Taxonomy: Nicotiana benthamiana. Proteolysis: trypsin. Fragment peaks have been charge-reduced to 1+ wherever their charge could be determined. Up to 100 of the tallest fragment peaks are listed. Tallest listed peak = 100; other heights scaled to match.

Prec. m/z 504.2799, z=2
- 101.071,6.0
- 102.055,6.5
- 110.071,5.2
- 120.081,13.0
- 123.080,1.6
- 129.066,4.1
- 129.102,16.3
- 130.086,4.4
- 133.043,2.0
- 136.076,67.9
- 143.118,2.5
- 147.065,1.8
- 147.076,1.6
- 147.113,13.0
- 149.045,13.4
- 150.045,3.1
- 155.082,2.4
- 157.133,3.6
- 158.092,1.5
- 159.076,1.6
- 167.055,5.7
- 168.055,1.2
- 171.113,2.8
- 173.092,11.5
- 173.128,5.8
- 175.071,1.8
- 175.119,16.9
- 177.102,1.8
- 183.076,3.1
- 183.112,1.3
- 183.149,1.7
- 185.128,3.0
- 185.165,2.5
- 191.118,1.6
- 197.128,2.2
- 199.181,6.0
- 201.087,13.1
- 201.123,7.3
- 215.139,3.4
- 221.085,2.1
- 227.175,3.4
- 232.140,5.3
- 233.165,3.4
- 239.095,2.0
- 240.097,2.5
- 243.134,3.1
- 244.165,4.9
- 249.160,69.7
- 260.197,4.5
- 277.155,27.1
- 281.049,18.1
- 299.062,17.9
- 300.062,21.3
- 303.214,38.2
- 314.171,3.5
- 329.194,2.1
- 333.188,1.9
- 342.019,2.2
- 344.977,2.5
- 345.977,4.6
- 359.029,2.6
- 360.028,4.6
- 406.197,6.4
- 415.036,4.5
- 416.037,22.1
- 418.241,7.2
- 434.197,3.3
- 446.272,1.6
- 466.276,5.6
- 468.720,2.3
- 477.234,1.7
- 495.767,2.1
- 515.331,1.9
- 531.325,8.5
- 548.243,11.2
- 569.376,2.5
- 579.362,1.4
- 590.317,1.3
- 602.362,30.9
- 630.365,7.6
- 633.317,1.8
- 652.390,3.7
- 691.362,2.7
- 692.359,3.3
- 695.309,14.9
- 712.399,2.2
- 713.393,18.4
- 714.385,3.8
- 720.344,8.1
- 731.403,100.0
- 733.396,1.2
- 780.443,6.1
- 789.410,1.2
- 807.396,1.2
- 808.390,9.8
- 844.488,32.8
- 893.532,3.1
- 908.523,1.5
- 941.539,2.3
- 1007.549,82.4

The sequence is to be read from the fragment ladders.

For the precursor at m/z 504.2799 in charge state 2+, the neutral mass is 1006.545 Da.

For the y series, read from the C-terminus and start from water plus a proton (19.018):
y1 175.119: +156.101 = R
y2 303.214: +128.095 = K
y3 418.241: +115.027 = D
y4 531.325: +113.084 = L/I
y5 602.362: +71.037 = A
y6 731.403: +129.041 = E
y7 844.488: +113.085 = L/I
From the final y ion to the full peptide (MH+): 163.06 = Y

We read the b series from the N-terminus, starting from a proton (1.007):
b2 277.155: +276.148 = a mass that would fit L/I + Y
b3 406.197: +129.042 = E
b4 477.234: +71.037 = A
b5 590.317: +113.083 = L/I
Last b ion to MH+ minus water: 399.22 = an unassigned stretch

Match: YLEALDKR, calculated mass 1006.545 Da. The ladders do not distinguish L from I.

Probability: 99%
Peak labels:
102.06	Imm-E
136.08	Imm-Y
157.13	int AL-CO
158.09	y(1)-NH3
173.09	int EA-CO
175.12	y(1)
183.08	int EA-H2O
185.13	int AL
201.09	int EA
215.14	int LE-CO
243.13	int LE
249.16	a(2)
277.16	b(2)
303.21	y(2)
314.17	int LEA
406.20	b(3)
418.24	y(3)
477.23	b(4)
495.77	precursor-NH3 2+
531.33	y(4)
590.32	b(5)
602.36	y(5)
713.39	y(6)-H2O
714.39	y(6)-NH3
731.40	y(6)
844.49	y(7)
1007.55	precursor